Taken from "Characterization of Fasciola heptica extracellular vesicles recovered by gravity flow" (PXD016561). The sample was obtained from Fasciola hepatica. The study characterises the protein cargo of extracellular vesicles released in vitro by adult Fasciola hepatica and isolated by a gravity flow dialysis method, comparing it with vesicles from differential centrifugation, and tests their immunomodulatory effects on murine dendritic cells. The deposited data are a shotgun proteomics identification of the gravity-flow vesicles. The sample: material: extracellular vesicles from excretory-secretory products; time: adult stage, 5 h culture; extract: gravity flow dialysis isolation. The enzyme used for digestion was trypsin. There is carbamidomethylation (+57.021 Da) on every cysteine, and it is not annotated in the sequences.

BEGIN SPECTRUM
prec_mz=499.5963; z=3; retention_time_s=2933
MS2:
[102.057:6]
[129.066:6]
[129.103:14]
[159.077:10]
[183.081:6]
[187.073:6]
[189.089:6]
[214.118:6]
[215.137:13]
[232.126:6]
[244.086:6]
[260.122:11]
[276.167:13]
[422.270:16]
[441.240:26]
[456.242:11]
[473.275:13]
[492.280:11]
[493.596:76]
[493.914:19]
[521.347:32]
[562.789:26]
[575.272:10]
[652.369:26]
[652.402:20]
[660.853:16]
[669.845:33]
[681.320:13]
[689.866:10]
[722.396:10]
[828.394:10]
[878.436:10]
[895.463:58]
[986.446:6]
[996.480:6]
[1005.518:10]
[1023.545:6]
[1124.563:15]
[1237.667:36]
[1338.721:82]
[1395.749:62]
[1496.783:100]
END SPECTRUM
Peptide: TGTLTQNEMVFKK - 0.99
PTMs: none
Monoisotopic mass: 1495.7705 Da
Mass error: -2.3 ppm
Protein match: Phospholipid-transporting ATPase (D915_003458, A0A4E0RFL8)
Protein positions: 413-425
Organism: Fasciola hepatica
Observed mass: 1495.767 Da
What each peak is: [(129.103, "y1-H2O+"), (159.077, "b2+"), (215.137, "TL internal"), (232.126, "a3+"), (260.122, "b3+"), (422.270, "y3+"), (456.242, "b5-H2O+"), (493.596, "prec-H2O+++"), (493.914, "prec-NH3+++"), (521.347, "y4+"), (562.789, "y9++"), (660.853, "y11-H2O++"), (669.845, "y11++"), (689.866, "y12-NH3++"), (878.436, "y7-NH3+"), (895.463, "y7+"), (1005.518, "y8-H2O+"), (1023.545, "y8+"), (1124.563, "y9+"), (1237.667, "y10+"), (1338.721, "y11+"), (1395.749, "y12+"), (1496.783, "prec+")]